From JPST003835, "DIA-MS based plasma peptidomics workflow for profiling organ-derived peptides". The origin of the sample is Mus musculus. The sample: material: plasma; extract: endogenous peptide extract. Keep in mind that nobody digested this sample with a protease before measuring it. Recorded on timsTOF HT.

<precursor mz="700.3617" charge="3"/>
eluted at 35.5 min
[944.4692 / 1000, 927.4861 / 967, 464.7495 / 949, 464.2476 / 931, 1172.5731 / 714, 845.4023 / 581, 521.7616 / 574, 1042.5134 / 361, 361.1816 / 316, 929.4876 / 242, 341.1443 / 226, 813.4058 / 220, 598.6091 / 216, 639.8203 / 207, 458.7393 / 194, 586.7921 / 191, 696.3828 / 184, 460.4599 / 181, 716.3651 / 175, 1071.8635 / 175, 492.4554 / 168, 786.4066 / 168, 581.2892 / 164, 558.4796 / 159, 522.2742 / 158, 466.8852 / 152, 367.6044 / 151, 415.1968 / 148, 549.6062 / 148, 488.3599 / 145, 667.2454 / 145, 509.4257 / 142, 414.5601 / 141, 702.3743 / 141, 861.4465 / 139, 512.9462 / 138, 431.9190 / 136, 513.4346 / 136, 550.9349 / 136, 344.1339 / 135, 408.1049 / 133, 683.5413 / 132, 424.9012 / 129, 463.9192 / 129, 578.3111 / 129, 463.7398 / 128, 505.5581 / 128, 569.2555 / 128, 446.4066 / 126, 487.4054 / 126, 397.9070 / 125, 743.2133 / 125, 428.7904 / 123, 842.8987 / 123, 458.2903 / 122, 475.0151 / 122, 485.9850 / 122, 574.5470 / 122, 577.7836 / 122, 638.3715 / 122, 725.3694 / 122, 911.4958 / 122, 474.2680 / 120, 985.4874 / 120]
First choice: ESIRETEVIDPQDLLEGR, 90%
Modifications: none
Elemental formula: C88H147N25O34
Calculated mass: 2098.0542 Da
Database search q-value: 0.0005
Protein: Syndecan-4 (Sdc4, O35988)
Residues the ladder does not order: E1-T6, P11-Q12, D13-L14, E16-R18
Peak identities: b8 at 944.4692 | y8 at 927.4861 | y8(2+) M+1 at 464.7495 | y8(2+) at 464.2476 | b10 at 1172.5731 | b7 at 845.4023 | y9(2+) at 521.7616 | y9 at 1042.5134 | y3 at 361.1816 | internal-DPQ at 341.1443 | b14(2+) at 813.4058 | b10(2+) at 586.7921 | b6 at 716.3651 | y6 at 702.3743 | b15-17(2+) at 861.4465 | y10(2+) at 578.3111 | b8-18(2+) at 463.7398 | b10-18(2+) at 577.7836 | y4 at 474.2680